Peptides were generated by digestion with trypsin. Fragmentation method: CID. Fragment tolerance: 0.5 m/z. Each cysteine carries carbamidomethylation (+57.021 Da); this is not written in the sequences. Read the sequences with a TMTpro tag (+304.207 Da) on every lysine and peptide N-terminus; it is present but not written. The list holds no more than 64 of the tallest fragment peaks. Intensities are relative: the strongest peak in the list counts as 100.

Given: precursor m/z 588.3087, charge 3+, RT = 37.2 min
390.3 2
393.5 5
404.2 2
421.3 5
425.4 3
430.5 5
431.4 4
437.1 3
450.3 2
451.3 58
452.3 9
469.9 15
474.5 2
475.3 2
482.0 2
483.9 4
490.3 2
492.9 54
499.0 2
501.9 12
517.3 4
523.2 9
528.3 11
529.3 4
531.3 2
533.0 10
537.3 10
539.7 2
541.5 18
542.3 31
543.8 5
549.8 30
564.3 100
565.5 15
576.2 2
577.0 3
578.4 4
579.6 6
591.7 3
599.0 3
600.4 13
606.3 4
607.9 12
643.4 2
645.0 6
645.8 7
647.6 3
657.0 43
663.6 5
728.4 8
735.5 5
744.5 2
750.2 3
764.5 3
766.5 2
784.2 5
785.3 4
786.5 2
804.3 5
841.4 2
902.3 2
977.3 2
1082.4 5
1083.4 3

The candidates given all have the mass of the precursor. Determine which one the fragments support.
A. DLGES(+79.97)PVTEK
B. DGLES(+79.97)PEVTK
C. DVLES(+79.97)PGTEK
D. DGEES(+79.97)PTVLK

DGEES(+79.97)PTVLK (D). The b and y ion matches total 5 for A, 4 for B, 3 for C and 10 for D.

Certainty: near certain
Fragment matches: y1 451.3 | y2 564.3 | y4 764.5 | b3 606.3 | b4 735.5 | b5 902.3 | b8++ 600.4 | b9++ 657.0 | b5-H3PO4 804.3 | b7-H3PO4++ 501.9 | b9-H3PO4++ 607.9 | a3 578.4 | y1 isotope 452.3 | y2 isotope 565.5